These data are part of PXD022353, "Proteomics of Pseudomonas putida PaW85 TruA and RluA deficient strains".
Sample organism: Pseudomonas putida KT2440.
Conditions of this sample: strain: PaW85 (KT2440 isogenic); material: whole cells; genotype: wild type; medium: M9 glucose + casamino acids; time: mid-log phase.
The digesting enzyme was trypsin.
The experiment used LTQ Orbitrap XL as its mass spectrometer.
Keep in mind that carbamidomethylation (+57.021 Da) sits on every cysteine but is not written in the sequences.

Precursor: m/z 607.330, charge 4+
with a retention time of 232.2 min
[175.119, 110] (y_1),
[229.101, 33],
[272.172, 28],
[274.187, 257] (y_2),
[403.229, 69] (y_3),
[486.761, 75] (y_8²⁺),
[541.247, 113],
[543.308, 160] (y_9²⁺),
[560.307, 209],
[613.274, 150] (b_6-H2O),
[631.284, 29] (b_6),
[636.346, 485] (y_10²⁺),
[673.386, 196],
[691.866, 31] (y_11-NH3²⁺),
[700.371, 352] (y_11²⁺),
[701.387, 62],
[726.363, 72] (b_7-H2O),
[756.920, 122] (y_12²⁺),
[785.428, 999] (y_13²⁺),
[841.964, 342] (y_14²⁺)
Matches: {"ICNAATIIGLQWLALNRDEVR": "confident"}
Theoretical neutral mass: 2425.2900 Da
Share of listed intensity explained: 84%
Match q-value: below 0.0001
Taxon: Pseudomonas putida
Observed mass: 2425.291 Da
Residues whose order the peaks leave open: I1-T6, A14-D18